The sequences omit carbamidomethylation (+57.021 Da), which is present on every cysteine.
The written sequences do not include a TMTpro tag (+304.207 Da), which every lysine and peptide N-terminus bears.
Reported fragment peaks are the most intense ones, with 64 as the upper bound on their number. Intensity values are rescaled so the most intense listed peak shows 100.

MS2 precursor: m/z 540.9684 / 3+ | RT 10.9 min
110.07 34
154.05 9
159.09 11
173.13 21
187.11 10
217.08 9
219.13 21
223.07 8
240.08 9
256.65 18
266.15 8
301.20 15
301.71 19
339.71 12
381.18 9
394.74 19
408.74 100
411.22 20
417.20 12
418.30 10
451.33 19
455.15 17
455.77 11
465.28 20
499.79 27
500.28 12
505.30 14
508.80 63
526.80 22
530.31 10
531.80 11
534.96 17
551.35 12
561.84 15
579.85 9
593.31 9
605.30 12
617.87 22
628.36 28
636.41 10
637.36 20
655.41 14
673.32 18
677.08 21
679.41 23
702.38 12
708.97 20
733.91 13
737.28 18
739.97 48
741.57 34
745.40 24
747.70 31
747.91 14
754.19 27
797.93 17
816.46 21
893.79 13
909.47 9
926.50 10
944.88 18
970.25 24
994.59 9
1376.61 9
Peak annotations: 110.07 = Imm-H | 219.13 = y2 | 408.74 = b4²⁺ | 417.20 = y4-H2O | 418.30 = b1 | 465.28 = b5²⁺ | 499.79 = b6-H2O²⁺ | 500.28 = b6-NH3²⁺ | 508.80 = b6²⁺ | 534.96 = precursor-H2O³⁺ | 628.36 = b9-H2O²⁺ | 637.36 = b9²⁺ | 679.41 = b3 | 745.40 = b11²⁺ | 816.46 = b4
Candidate peptides:
1. LFNHLSAVSESI (confident)
Modified residues: only the fixed ones
Precursor error: -0.6 ppm
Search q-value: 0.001
Source protein: Adenylyl cyclase-associated protein 1 (CAP1, Q01518)
Protein positions: 127-138
Specificity: one end was not made by the enzyme
Order not shown by the fragments: F2-N3, A7-S9

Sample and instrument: Organism of origin: Homo sapiens. Experimental condition: run type: fraction series; material: spinal cord tissue; extract: high-pH reversed-phase peptide fraction; fraction: 05. For digestion, trypsin was used. Peptides were fragmented with HCD and the spectra were recorded on Orbitrap Astral.